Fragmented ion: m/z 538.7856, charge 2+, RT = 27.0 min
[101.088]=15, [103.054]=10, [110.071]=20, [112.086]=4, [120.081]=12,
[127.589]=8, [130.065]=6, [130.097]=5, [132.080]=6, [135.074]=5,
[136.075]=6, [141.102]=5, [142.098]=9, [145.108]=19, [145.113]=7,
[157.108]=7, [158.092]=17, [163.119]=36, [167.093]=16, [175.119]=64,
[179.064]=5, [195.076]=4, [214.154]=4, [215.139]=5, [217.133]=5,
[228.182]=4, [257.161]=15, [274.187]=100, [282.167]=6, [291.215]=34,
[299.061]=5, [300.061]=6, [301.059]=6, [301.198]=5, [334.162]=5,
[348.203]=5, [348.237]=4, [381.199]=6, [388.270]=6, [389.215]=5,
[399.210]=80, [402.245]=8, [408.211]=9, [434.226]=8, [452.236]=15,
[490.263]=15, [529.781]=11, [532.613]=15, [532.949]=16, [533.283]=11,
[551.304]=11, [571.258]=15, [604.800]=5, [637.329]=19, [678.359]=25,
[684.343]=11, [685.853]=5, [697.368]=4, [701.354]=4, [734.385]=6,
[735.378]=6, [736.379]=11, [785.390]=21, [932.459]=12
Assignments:
y1 +R: 175.119
y3 +HS: 399.210
y5 +GD: 571.258
y6 +I: 684.343
y7 +T: 785.390
b5: 678.359
b6^2 +H: 408.211
y1-H2O: 157.108
y1-NH3: 158.092
y3-H2O: 381.199
y6-NH3^2: 334.162
parent-H2O^2: 529.781
Imm-H: 110.071
Imm-R-NH3: 112.086
Imm-F: 120.081
intact tag: 145.108
Proposed sequence: (itraq4)-FTIGDHSR [high]
Intensity explained: 38%; Backbone bonds with an ion: 6 of 7; Source protein: WD repeat-containing protein 1 (WDR1, O75083); Organism: Homo sapiens; Neutral mass: 1075.557 Da

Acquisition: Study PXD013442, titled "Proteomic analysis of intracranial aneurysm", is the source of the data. The biological material was derived from Homo sapiens. Recorded for this sample: material: brain vessel tissue; groups in itraq mix: control and three intracranial aneurysm subgroups (pooled). The peptides come from proteins digested with trypsin. MS instrument: LTQ Orbitrap | fragmentation: HCD.